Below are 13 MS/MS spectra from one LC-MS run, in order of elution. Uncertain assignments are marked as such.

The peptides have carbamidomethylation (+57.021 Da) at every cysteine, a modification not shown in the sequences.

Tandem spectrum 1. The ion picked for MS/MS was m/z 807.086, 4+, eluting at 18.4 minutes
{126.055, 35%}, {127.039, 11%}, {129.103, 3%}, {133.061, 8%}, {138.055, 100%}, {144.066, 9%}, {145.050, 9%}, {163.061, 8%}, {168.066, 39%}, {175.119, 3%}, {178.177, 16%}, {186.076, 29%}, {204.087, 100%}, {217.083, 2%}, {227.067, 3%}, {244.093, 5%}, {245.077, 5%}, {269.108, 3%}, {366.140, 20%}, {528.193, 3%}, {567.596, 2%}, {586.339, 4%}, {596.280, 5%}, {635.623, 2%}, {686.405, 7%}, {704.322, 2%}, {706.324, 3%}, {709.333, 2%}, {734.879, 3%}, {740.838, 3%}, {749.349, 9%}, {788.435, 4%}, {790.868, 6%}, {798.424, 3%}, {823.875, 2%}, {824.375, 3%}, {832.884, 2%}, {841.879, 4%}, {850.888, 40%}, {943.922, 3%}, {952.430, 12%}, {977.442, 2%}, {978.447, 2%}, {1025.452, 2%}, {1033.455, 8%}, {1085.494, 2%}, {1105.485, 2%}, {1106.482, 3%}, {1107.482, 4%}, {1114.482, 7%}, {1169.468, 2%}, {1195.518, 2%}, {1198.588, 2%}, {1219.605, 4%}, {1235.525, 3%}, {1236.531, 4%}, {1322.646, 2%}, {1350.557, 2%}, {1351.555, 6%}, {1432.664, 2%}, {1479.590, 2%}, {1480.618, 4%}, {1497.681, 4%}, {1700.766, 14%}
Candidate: HMNETSHTQGSLR plus an N-glycan near 1728 Da; its composition is open, high, 90%
Marked peaks:
  175.119 y_1
  798.424 y_7
  269.108 b_2
  138.055 HexNAc fragment
  144.066 HexNAc fragment
  168.066 HexNAc-2H2O
  186.076 HexNAc-H2O
  204.087 HexNAc
  366.140 HexHexNAc
  528.193 Hex2HexNAc
  567.596 Y1³⁺
  749.349 Y0²⁺
  850.888 Y1²⁺
  952.430 Y2²⁺
  1025.452 Y2+Fuc²⁺
  1033.455 Y3²⁺
  1114.482 Y4²⁺
  1195.518 Y5²⁺
  1497.681 Y0
  1700.766 Y1
  244.093 int(NE)

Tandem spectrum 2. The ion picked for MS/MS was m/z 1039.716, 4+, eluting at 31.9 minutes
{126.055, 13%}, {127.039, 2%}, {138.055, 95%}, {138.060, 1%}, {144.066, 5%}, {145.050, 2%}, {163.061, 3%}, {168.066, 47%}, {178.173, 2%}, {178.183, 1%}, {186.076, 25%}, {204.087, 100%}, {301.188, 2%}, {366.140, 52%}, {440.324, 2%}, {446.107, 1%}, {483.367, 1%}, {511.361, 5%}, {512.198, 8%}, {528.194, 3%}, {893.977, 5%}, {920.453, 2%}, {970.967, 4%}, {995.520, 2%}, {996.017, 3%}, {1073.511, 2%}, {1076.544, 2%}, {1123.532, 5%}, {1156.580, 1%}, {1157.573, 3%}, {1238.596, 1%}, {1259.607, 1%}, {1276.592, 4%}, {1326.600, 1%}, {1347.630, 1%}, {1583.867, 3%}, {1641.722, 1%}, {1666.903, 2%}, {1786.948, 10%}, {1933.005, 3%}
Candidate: no confident match

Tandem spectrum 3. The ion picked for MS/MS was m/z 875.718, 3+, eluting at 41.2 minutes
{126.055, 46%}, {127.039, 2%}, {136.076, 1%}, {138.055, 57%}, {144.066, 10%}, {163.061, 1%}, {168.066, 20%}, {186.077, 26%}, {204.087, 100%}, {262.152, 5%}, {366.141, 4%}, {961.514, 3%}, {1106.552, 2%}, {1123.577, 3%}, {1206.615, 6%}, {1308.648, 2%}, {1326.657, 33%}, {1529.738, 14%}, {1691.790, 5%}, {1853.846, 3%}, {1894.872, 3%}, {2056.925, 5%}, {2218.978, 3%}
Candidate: unidentified

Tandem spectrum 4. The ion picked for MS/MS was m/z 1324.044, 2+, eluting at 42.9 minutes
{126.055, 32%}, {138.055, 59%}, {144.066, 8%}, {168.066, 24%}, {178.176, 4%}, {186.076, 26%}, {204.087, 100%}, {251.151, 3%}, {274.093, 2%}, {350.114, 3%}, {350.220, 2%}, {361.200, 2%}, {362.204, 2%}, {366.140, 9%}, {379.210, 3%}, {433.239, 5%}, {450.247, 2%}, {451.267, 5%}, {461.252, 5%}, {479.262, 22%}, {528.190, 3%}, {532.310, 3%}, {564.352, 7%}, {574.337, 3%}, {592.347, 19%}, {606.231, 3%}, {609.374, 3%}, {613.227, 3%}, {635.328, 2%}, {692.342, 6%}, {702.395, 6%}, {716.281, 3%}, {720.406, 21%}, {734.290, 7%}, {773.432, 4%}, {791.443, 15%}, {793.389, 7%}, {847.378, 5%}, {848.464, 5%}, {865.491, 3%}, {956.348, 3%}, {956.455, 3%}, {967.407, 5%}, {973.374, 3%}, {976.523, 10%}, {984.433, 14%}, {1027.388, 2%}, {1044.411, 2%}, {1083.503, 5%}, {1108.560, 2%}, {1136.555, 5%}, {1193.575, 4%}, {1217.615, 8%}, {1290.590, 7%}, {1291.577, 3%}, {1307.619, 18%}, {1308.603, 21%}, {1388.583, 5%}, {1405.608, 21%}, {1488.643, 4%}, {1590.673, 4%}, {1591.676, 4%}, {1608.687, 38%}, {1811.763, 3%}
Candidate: DYGNYTCVATNK, glycosylated (about 1241 Da of glycan, composition uncertain), high, 90%
Marked peaks:
  362.204 y_3
  433.239 y_4
  532.310 y_5
  692.342 y_6
  793.389 y_7
  956.455 y_8
  1290.590 y_11
  613.227 b_5
  973.374 b_8
  1044.411 b_9
  956.348 b_8-NH3
  1027.388 b_9-NH3
  138.055 HexNAc fragment
  144.066 HexNAc fragment
  168.066 HexNAc-2H2O
  186.076 HexNAc-H2O
  204.087 HexNAc
  366.140 HexHexNAc
  528.190 Hex2HexNAc
  1405.608 Y0
  1608.687 Y1
  1811.763 Y2

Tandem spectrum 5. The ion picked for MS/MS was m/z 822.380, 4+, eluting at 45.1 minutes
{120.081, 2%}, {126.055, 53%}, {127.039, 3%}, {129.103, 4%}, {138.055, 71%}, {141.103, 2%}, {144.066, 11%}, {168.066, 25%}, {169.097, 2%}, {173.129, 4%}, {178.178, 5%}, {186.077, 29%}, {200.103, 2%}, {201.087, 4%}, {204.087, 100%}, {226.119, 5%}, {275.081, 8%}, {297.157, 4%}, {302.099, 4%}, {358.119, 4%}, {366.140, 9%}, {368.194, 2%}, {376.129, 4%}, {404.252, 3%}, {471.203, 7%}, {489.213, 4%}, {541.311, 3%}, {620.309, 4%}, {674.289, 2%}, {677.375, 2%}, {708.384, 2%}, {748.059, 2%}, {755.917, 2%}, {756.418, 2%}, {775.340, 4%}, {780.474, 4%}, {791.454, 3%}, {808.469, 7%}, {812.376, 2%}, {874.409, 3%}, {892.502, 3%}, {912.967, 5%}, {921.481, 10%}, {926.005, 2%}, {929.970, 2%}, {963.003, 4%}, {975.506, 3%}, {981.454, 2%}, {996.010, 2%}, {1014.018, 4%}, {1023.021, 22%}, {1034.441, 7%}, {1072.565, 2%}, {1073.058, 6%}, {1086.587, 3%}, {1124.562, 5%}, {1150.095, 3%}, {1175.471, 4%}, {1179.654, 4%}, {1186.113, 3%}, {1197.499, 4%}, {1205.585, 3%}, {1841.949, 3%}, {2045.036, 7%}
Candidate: SVAQNYSSITHLHSIGK plus an N-glycan near 1445 Da; its composition is open, high, 90%
Marked peaks:
  404.252 y_4
  541.311 y_5
  791.454 y_7
  892.502 y_8
  1179.654 y_11
  129.103 y_1-H2O
  169.097 b_2-H2O
  368.194 b_4-H2O
  138.055 HexNAc fragment
  144.066 HexNAc fragment
  168.066 HexNAc-2H2O
  186.077 HexNAc-H2O
  204.087 HexNAc
  366.140 HexHexNAc
  921.481 Y0²⁺
  1023.021 Y1²⁺
  1124.562 Y2²⁺
  1205.585 Y3²⁺
  1841.949 Y0
  2045.036 Y1
  200.103 int(AQ)

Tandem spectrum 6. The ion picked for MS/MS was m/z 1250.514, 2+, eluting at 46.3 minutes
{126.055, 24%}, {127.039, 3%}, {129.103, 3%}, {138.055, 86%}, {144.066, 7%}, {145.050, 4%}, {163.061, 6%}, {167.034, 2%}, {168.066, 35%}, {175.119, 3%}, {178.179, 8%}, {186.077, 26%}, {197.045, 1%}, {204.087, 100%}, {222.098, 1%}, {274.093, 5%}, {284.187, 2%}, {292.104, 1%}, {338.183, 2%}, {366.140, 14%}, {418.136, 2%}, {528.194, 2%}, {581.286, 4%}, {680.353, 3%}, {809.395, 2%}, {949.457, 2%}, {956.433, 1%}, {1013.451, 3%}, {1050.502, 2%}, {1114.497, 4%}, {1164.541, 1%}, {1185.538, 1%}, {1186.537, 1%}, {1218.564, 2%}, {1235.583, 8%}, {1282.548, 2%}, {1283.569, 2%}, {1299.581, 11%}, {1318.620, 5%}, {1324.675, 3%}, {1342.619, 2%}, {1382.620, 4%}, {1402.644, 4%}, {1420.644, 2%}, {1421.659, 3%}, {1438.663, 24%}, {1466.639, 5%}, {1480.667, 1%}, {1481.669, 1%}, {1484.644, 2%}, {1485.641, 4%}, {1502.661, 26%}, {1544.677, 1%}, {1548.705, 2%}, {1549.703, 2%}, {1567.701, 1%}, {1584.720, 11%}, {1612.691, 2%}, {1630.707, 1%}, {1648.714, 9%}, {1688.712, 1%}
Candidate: NATGM[Oxidation]EVGWYR plus an N-glycan near 1200 Da; its composition is open, high, 90%
Marked peaks:
  175.119 y_1
  338.183 y_2
  581.286 y_4
  680.353 y_5
  809.395 y_6
  956.433 y_7
  1013.451 y_8
  1114.497 y_9
  1185.538 y_10
  949.457 y_8-CH4SO
  1050.502 y_9-CH4SO
  138.055 HexNAc fragment
  144.066 HexNAc fragment
  168.066 HexNAc-2H2O
  186.077 HexNAc-H2O
  204.087 HexNAc
  366.140 HexHexNAc
  528.194 Hex2HexNAc
  1299.581 Y0
  1502.661 Y1
  1648.714 Y1+Fuc
  1186.537 y_10 13C

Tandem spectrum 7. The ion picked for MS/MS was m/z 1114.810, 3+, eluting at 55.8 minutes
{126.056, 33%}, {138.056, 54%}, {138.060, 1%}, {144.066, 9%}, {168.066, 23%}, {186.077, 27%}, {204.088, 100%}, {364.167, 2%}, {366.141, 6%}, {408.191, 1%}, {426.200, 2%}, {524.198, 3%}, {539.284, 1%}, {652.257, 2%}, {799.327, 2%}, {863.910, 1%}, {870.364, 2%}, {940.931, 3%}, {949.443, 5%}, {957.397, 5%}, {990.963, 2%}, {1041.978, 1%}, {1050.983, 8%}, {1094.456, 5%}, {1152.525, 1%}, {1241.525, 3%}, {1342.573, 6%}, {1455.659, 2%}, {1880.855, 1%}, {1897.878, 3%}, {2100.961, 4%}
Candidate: GNGTLITFHSAFQCCGK plus an N-glycan near 1445 Da; its composition is open, high, 90%
Marked peaks:
  364.167 y_3
  524.198 y_4
  652.257 y_5
  799.327 y_6
  870.364 y_7
  957.397 y_8
  1094.456 y_9
  1241.525 y_10
  1342.573 y_11
  1455.659 y_12
  863.910 y_15²⁺
  426.200 b_5-NH3
  539.284 b_6-NH3
  138.056 HexNAc fragment
  144.066 HexNAc fragment
  168.066 HexNAc-2H2O
  186.077 HexNAc-H2O
  204.088 HexNAc
  366.141 HexHexNAc
  949.443 Y0²⁺
  1050.983 Y1²⁺
  1152.525 Y2²⁺
  1897.878 Y0
  2100.961 Y1

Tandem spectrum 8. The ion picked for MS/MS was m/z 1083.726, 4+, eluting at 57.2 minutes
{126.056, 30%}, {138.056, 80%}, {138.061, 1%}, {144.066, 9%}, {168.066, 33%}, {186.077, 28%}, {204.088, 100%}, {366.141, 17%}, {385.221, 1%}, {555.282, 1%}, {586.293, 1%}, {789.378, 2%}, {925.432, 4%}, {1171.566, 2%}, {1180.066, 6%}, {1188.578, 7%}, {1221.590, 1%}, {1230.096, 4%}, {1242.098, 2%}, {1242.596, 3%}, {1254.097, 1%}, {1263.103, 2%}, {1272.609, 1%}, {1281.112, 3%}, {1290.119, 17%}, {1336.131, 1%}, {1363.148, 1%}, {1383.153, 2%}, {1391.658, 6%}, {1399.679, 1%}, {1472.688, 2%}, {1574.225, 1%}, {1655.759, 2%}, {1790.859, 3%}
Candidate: HNFRPGTDFVVEYIDSNHTK carrying about 1956 Da of N-glycan of unsettled composition, high, 90%
Marked peaks:
  385.221 y_3
  586.293 y_5
  555.282 b_4
  925.432 b_8
  1171.566 b_10
  1399.679 b_12
  1790.859 b_15
  138.056 HexNAc fragment
  144.066 HexNAc fragment
  168.066 HexNAc-2H2O
  186.077 HexNAc-H2O
  204.088 HexNAc
  366.141 HexHexNAc
  1188.578 Y0²⁺
  1290.119 Y1²⁺
  1363.148 Y1+Fuc²⁺
  1391.658 Y2²⁺
  1472.688 Y3²⁺

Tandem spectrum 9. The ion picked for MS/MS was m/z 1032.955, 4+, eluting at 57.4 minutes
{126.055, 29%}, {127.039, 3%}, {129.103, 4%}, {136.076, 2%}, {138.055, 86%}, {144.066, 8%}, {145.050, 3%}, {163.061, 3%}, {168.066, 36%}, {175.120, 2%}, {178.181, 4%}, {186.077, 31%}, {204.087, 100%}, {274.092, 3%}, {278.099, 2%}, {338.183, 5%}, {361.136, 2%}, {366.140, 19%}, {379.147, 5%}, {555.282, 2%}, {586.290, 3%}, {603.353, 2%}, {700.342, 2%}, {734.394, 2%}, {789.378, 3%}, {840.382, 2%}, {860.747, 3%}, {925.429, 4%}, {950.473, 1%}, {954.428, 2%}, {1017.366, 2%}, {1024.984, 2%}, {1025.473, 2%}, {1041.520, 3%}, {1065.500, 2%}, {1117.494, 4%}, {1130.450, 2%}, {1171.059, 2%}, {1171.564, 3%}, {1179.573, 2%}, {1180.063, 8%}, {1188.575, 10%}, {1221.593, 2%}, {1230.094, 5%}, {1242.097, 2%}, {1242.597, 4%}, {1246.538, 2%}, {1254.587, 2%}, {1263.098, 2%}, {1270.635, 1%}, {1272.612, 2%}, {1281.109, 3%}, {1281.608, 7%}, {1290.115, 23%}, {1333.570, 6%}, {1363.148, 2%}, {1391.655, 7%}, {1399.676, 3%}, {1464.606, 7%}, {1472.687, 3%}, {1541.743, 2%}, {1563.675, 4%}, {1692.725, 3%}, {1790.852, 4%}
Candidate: HNFRPGTDFVVEYIDSNHTK with an N-glycan of about 1753 Da, composition not settled, high, 90%
Marked peaks:
  586.290 y_5
  555.282 b_4
  925.429 b_8
  1171.564 b_10
  1270.635 b_11
  1399.676 b_12
  700.342 b_12²⁺
  1790.852 b_15
  129.103 y_1-H2O
  138.055 HexNAc fragment
  144.066 HexNAc fragment
  168.066 HexNAc-2H2O
  186.077 HexNAc-H2O
  204.087 HexNAc
  366.140 HexHexNAc
  1290.115 Y1²⁺
  1363.148 Y1+Fuc²⁺
  1391.655 Y2²⁺
  1472.687 Y3²⁺
  136.076 imm(Y)

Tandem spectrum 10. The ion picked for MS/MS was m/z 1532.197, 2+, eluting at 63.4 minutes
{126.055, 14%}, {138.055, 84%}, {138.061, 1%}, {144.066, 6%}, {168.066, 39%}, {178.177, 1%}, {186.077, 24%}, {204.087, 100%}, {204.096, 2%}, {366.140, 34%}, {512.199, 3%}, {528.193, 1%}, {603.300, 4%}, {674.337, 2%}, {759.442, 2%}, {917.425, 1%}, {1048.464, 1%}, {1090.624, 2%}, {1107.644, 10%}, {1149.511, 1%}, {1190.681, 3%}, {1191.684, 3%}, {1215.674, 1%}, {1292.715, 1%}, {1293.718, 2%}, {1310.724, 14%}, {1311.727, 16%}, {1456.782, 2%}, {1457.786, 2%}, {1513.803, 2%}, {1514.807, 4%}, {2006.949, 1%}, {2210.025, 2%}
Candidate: no confident match

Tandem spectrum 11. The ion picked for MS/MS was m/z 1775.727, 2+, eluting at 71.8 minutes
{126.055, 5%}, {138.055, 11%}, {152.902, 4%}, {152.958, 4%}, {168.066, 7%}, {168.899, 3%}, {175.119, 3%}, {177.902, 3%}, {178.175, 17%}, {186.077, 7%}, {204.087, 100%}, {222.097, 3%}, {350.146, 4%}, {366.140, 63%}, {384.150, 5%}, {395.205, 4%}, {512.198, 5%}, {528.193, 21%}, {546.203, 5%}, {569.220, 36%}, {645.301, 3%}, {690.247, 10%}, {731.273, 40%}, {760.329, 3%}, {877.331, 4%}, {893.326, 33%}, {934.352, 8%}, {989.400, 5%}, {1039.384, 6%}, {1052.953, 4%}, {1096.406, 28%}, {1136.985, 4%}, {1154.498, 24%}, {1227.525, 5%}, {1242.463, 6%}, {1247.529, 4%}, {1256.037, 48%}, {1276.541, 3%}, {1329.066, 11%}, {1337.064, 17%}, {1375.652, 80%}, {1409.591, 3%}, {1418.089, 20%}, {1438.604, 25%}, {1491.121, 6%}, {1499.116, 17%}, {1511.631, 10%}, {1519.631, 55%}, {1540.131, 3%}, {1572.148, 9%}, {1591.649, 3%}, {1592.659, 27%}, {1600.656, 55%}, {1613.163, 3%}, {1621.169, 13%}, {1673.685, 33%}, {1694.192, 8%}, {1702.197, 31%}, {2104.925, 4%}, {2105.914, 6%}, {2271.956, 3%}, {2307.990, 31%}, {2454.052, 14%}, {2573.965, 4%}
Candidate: LDWLGN[Glycan:HexNAc4Hex3Fuc1]CSGLNDDSYGYR with an M+1 precursor, high, 90%
Chemical formula: C146H221N29O71S
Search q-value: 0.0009
Protein match: Sodium/potassium-transporting ATPase subunit beta-1 (Atp1b1, P14094)
Marked peaks:
  175.119 y_1
  395.205 y_3
  645.301 y_5
  760.329 y_6
  989.400 y_8
  1673.685 y_15-NH3
  138.055 HexNAc fragment
  168.066 HexNAc-2H2O
  186.077 HexNAc-H2O
  204.087 HexNAc
  366.140 HexHexNAc
  512.198 HexHexNAcFuc
  528.193 Hex2HexNAc
  1052.953 Y0²⁺
  1154.498 Y1²⁺
  1227.525 Y1+Fuc²⁺
  1256.037 Y2²⁺
  1329.066 Y2+Fuc²⁺
  1337.064 Y3²⁺
  1418.089 Y4²⁺
  1499.116 Y5²⁺
  2104.925 Y0
  2307.990 Y1
  2454.052 Y1+Fuc
  2105.914 Y0 13C

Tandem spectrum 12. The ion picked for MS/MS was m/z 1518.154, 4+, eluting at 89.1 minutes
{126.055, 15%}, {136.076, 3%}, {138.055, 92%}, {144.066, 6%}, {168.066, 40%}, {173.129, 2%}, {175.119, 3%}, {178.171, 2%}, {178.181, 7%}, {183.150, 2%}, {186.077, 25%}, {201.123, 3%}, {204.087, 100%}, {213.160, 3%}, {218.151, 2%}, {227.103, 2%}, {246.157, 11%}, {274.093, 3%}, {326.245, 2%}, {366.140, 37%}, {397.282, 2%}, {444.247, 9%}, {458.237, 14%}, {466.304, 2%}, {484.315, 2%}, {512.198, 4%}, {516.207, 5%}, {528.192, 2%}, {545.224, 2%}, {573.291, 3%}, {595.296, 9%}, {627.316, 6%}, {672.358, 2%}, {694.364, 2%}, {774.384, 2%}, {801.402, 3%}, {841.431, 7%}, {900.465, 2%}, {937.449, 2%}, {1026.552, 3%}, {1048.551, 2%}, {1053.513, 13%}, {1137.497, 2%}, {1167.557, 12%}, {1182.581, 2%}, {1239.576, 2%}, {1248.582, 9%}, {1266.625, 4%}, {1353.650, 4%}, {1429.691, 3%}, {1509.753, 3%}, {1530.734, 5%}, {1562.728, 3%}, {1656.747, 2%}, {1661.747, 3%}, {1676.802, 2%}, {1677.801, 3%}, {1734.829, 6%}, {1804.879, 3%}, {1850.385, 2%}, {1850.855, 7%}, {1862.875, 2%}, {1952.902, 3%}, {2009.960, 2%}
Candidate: unidentified

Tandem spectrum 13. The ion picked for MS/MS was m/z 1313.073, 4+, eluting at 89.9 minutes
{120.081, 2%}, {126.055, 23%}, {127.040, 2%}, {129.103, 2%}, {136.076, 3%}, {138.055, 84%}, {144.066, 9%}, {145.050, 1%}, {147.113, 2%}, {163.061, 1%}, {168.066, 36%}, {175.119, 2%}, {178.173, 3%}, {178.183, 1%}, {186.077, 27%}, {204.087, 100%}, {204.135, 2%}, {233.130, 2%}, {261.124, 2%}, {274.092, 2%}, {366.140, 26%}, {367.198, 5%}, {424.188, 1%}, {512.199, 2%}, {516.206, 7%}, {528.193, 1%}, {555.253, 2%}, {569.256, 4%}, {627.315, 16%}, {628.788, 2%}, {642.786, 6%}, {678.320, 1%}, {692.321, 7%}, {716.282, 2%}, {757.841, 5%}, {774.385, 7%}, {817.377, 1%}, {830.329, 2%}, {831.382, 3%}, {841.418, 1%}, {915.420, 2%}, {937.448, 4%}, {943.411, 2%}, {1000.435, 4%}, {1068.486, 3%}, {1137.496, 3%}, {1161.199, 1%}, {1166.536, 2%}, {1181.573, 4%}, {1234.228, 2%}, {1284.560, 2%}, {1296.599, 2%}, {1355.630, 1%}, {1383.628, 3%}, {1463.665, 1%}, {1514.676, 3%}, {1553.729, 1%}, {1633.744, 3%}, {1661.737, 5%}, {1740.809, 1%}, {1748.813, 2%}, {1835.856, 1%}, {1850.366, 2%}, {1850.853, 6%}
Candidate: no peptide assigned

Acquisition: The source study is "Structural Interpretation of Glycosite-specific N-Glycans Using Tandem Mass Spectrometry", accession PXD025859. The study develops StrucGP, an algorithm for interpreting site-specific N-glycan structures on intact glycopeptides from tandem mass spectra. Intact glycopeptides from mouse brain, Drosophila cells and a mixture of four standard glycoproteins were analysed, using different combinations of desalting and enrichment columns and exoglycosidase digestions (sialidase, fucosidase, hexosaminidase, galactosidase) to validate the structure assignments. Proteins reduced (DTT), alkylated (iodoacetamide), trypsin digested twice, desalted on C18/HLB; intact glycopeptides enriched by Oasis MAX and/or ZIC-HILIC in different orders; some treated with exoglycosidases; LC-MS/MS on Orbitrap Fusion Lumos with stepped collision energy. Protease: trypsin. Acquisition: HCD on Orbitrap Fusion Lumos.